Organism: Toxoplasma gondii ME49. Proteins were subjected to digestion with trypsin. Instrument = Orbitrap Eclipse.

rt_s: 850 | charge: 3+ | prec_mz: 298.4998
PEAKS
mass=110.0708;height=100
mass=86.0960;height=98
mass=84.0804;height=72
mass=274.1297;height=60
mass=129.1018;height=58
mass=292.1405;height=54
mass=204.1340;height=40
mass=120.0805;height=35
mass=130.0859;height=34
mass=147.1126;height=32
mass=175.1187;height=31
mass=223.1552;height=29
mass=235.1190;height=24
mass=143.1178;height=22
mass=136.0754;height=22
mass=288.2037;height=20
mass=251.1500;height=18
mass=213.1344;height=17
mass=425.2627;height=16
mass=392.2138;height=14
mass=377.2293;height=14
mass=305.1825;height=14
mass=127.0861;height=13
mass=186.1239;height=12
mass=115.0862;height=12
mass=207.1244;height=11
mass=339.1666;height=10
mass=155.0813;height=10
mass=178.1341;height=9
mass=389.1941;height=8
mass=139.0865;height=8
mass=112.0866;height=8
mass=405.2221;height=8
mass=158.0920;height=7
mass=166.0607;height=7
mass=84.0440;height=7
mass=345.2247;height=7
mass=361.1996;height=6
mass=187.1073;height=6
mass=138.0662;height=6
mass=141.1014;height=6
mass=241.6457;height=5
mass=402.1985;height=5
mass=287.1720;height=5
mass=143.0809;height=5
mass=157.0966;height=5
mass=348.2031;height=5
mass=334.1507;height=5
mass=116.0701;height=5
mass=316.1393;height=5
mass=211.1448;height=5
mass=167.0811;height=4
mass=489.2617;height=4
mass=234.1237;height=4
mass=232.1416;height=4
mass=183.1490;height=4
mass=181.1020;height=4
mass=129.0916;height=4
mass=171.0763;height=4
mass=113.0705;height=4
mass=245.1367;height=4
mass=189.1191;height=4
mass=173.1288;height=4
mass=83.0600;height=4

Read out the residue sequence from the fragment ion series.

The precursor is at m/z 298.4998, its charge is 3+, and its neutral mass is 892.478 Da.

The y ladder begins at 19.018 (water plus a proton) and is read from the C-terminus:
y1 147.1126: +128.0948 = K
y2 204.1340: +57.0214 = G
y3 305.1825: +101.0485 = T
y4 392.2138: +87.0313 = S
y5 489.2617: +97.0479 = P
Remaining mass between the last y ion and MH+: 404.22 = an open gap

With a proton (1.007) as the starting point, the b ladder from the N-terminus reads:
b2 155.0813: +154.0740 = perhaps G + P (order unknown)
b3 292.1405: +137.0592 = H
b4 405.2221: +113.0816 = L/I

These singly charged ions give only part of the sequence: [gap 154.0740]HLPSTGK. Each L may be isoleucine.

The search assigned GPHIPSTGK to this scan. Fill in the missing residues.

154.0740 Da is GP, whose residues add up to 154.074.
Calculated mass 892.477 Da; observed 892.478 Da.

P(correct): 99%
Interpreted peaks: {"84.0804": "Imm-K-NH3", "86.0960": "Imm-L/I", "110.0708": "Imm-H", "127.0861": "a2", "129.1018": "y1-H2O", "130.0859": "y1-NH3", "147.1126": "y1", "155.0813": "b2", "183.1490": "internal IP-CO", "186.1239": "y2-H2O", "187.1073": "y2-NH3", "204.1340": "y2", "207.1244": "internal PH-CO", "211.1448": "internal IP", "223.1552": "internal HI-CO", "235.1190": "internal PH", "245.1367": "y5^2", "251.1500": "internal HI", "274.1297": "b3-H2O", "287.1720": "y3-H2O", "292.1405": "b3", "305.1825": "y3", "348.2031": "internal PHI", "361.1996": "y7-H2O^2", "377.2293": "a4", "392.2138": "y4", "405.2221": "b4", "489.2617": "y5"}